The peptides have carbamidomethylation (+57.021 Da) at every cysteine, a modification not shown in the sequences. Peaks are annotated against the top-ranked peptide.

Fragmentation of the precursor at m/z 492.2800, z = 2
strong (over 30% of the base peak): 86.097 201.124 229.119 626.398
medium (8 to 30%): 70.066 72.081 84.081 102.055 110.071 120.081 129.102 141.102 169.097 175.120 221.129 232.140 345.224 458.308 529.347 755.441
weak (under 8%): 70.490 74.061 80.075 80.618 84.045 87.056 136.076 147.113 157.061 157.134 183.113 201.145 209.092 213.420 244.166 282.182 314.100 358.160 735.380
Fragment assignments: 175.120 = y(1) +R, 232.140 = y(2) +G, 345.224 = y(3) +L, 458.308 = y(4) +L, 529.347 = y(5) +A, 626.398 = y(6) +P, 755.441 = y(7) +E, 229.119 = b(2) +DL, 358.160 = b(3) +E, 201.124 = a(2), 141.102 = internal PA-CO, 169.097 = internal PA, 282.182 = internal PAL, 70.066 = imm. P, 84.045 = imm. E-H2O, 86.097 = imm. L/I, 102.055 = imm. E
Rank 1: DLEPALLGR [0.99]
Mods: none; Elemental formula: C43H74N12O14; Precursor error: +0.7 ppm; Explained intensity: 76%; Bonds covered: 7 of 8; Observed mass: 982.545 Da

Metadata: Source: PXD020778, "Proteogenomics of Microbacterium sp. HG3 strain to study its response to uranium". The sample was obtained from Microbacterium sp. Sample details: strain: HG3. For digestion, trypsin was used. The peptides were measured on Q Exactive HF.